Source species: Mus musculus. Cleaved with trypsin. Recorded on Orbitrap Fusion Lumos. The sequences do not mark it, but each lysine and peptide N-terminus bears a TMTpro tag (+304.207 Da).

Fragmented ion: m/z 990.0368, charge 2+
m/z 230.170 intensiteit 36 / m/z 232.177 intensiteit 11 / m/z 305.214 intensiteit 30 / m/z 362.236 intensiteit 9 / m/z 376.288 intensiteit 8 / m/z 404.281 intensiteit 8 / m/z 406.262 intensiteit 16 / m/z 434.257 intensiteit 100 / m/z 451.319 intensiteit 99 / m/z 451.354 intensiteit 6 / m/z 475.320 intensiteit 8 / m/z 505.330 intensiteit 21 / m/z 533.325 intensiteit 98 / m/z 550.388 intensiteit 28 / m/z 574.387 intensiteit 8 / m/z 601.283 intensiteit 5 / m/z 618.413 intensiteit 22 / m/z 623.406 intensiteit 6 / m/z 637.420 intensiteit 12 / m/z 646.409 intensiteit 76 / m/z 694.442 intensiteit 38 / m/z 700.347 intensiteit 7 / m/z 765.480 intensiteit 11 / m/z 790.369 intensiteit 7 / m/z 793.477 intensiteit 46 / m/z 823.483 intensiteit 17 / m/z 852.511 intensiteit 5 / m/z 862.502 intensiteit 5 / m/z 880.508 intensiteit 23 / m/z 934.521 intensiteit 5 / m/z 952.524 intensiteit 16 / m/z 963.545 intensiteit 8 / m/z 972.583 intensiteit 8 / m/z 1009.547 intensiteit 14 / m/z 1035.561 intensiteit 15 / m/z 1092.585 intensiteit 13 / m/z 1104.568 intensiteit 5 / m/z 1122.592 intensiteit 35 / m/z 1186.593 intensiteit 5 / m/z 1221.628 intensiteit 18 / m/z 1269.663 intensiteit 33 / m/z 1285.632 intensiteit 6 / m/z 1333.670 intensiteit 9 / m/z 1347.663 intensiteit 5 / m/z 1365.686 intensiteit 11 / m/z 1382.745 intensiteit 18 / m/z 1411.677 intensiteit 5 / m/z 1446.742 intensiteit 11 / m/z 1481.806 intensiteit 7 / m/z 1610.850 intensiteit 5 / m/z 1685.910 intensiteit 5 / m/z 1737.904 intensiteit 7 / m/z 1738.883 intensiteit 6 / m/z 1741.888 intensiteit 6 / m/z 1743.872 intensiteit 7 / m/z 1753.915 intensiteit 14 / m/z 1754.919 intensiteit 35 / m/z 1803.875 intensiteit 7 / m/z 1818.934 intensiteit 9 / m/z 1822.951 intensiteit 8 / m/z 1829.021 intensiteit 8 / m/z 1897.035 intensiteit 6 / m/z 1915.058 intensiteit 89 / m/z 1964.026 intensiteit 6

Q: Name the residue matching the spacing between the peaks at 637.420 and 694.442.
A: The gap comes to 57.022. The residue that fits is glycine (G), residue mass 57.021.

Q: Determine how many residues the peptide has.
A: The peptide is 12 residues long.

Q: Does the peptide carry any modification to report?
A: Yes, namely oxidation on M6.

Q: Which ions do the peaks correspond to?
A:
451.319 y1+
550.388 y2+
637.420 y3+
694.442 y4+
823.483 y5+
952.524 y6+
1186.593 y8+
1333.670 y9+
1446.742 y10+
434.257 b1+
533.325 b2+
646.409 b3+
793.477 b4+
880.508 b5+
1285.632 b8+
934.521 y6-H2O+
1035.561 y7-CH4SO+
1122.592 y8-CH4SO+
1269.663 y9-CH4SO+
1382.745 y10-CH4SO+
1481.806 y11-CH4SO+
862.502 b5-H2O+
963.545 b6-CH4SO+
1092.585 b7-CH4SO+
1221.628 b8-CH4SO+
1365.686 b10-CH4SO+
1411.677 b10-H2O+
406.262 a1+
505.330 a2+
618.413 a3+
765.480 a4+
852.511 a5+
305.214 intact tag

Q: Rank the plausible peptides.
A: EVIFSM[+15.9949]EEGSVK [0.99]

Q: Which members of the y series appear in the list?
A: y1, y2, y3, y4, y5, y6, y8, y9 and y10.

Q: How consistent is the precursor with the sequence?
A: The error is +0.6 ppm relative to the theoretical m/z of 990.0362.

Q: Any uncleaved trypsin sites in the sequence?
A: No, none.

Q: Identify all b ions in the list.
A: b1, b2, b3, b4, b5 and b8.